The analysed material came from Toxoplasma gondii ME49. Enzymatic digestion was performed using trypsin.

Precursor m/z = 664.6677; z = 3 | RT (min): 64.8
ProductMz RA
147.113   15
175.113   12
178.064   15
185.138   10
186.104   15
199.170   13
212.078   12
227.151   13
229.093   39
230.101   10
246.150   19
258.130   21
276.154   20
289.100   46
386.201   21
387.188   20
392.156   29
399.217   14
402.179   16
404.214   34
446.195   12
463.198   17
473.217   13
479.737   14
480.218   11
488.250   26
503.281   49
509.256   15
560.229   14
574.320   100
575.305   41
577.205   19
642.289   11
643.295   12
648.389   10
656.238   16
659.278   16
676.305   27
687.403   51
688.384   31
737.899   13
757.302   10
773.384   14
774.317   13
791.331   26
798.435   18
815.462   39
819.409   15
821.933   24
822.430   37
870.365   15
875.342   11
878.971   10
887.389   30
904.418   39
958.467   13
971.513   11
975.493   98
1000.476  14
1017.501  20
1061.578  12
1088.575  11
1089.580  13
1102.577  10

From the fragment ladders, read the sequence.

Since the precursor at m/z 664.6677 has charge 3+, its neutral mass is 1990.981 Da.

y series read C-terminus first; origin at water plus a proton (19.018):
y1 147.113: +128.095 = K
y2 276.154: +129.041 = E
y3 404.214: +128.060 = Q
y4 503.281: +99.067 = V
y5 574.320: +71.039 = A
y6 687.403: +113.083 = L/I
y7 815.462: +128.059 = Q
y8 975.493: +160.031 = C(+57.02)
y9 1088.575: +113.082 = L/I
Delta (MH+ - last y): 903.41 = a gap, left open

b ladder, starting at 1.007 for a proton, read from the N-terminus:
b2 229.093: +228.086 = a gap consistent with M + P, or N + N
b3 392.156: +163.063 = Y
b4 463.198: +71.042 = A
b6 676.305: +213.107 = a gap consistent with G + R, or N + V
b7 791.331: +115.026 = D
b8 904.418: +113.087 = L/I
b9 1017.501: +113.083 = L/I

Reading, N- to C-terminus: [228.086]YA[213.107]DLLC(cam)QLAVQEK (unresolved stretches are given as masses). Mass does not tell L from I, so L stands for either.

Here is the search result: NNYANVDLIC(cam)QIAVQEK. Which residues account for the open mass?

Gap 228.086 -> NN (228.086)
Gap 213.107 -> NV (213.111)
Peptide mass: 1990.978 Da (calculated).

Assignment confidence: firm, 99%
Peak assignments:
m/z 147.11: y_1
m/z 229.09: b_2
m/z 276.15: y_2
m/z 386.20: y_3-H2O
m/z 387.19: y_3-NH3
m/z 392.16: b_3
m/z 402.18: int IC(cam)Q
m/z 404.21: y_3
m/z 463.20: b_4
m/z 473.22: int C(cam)QIA
m/z 479.74: y_8-NH3++
m/z 488.25: y_8++
m/z 503.28: y_4
m/z 574.32: y_5
m/z 659.28: b_6-NH3
m/z 676.31: b_6
m/z 687.40: y_6
m/z 791.33: b_7
m/z 798.44: y_7-NH3
m/z 815.46: y_7
m/z 887.39: b_8-NH3
m/z 904.42: b_8
m/z 958.47: y_8-NH3
m/z 975.49: y_8
m/z 1000.48: b_9-NH3
m/z 1017.50: b_9
m/z 1088.58: y_9
m/z 1089.58: y_9 iso1